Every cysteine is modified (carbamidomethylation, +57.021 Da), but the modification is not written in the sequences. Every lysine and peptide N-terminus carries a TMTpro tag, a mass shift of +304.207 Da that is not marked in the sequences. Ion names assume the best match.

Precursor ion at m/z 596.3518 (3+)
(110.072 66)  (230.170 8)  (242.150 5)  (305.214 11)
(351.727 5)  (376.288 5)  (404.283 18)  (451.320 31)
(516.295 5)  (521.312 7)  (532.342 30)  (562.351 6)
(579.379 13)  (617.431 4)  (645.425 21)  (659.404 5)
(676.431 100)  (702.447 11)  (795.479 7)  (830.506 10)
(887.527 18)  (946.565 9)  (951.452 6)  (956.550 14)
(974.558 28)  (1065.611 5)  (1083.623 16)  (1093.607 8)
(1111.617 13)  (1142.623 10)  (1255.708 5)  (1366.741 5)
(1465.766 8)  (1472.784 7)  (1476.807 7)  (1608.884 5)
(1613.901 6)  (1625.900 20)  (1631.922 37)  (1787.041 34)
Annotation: 451.320 = y1, 579.379 = y2, 676.431 = y3, 1142.623 = y8, 1255.708 = y9, 404.283 = b1, 532.342 = b2, 645.425 = b3, 702.447 = b4, 830.506 = b5, 887.527 = b6, 974.558 = b7, 1111.617 = b8, 562.351 = y2-NH3, 659.404 = y3-NH3, 795.479 = y4-H2O, 1366.741 = y10-NH3, 956.550 = b7-H2O, 1093.607 = b8-H2O, 376.288 = a1, 617.431 = a3, 946.565 = a7, 1083.623 = a8, 1787.041 = parent, 242.150 = int QI, 110.072 = imm(H), 305.214 = cleaved tag
Top candidate: VQIGQGSHPQK (firm, 99%)
Formula: C66[13C]14H133N19[15N]4O22; Calculated monoisotopic mass: 1786.0347 Da; Precursor error: -0.6 ppm; Species: Python bivittatus; Observed mass: 1786.034 Da

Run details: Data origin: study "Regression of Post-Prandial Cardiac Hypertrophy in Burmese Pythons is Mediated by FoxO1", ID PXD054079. Taxonomy: Python bivittatus. Recorded for this sample: material: heart ventricle tissue; mixed: pooled feeding timepoints (TMT multiplex). Digestion was done with trypsin. What were the spectra measured on? Q Exactive HF-X. Where isotope peaks gave a fragment's charge, it was converted to its singly charged m/z.